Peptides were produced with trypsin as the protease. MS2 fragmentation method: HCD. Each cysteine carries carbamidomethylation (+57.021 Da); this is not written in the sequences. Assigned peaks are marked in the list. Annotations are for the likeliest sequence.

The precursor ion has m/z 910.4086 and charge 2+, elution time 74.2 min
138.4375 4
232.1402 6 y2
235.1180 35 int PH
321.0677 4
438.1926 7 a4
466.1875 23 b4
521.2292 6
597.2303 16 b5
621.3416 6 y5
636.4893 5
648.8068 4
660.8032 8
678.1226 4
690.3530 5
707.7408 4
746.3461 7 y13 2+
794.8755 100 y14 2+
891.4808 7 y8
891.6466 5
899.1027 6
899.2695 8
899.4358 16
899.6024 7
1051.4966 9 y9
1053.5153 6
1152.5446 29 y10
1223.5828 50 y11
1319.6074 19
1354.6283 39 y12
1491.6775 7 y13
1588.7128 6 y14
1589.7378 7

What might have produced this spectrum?
ACPHMATCGNVLFEGR
Match probability: 99%
Runners-up: none